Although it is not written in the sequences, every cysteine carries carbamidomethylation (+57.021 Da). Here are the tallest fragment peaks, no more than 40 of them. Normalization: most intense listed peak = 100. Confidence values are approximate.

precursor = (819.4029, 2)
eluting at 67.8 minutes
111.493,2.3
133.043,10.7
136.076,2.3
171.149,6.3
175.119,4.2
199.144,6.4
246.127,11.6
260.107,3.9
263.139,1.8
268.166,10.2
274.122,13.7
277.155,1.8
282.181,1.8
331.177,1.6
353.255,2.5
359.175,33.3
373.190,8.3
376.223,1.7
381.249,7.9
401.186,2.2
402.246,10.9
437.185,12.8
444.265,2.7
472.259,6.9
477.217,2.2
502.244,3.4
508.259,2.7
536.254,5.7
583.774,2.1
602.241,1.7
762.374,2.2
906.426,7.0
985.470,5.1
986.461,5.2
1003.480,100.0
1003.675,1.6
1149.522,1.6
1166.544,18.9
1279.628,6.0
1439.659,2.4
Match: VVCLYPSGGTSDVQR
Conf.: confident, 99%
Next best: -
Molecular formula: C69H112N20O24S | Monoisotopic mass: 1636.7879 Da | Explained intensity: 89% | Taxon: Helicobacter cinaedi | Neutral mass: 1636.791 Da | Residues the ladder does not order: S7-G8, G9-D12, V13-Q14
Interpreted peaks: y10 (1003.480); b3 (359.175); y11 (1166.544); int. CL (274.122); int. CLY (437.185); int. CL-28 (246.127); y3 (402.246); imm C(cam) (133.043); int. VCL (373.190); y9 (906.426); b4 (472.259); b2 (199.144); a2 (171.149); y12 (1279.628); int. VCLY (536.254); y10-17 (986.461); y10-18 (985.470); y1 (175.119); int. VC (260.107); y10^2 (502.244); a4 (444.265); y13 (1439.659); imm Y (136.076); y7 (762.374); y11^2 (583.774); int. LY (277.155); y11-17 (1149.522); a3 (331.177)

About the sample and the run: Species sampled: Helicobacter cinaedi CCUG 18818 = ATCC BAA-847. Sample details: strain: ATCC BAA-847. Proteolytic enzyme: trypsin. The spectra were recorded on Q Exactive HF.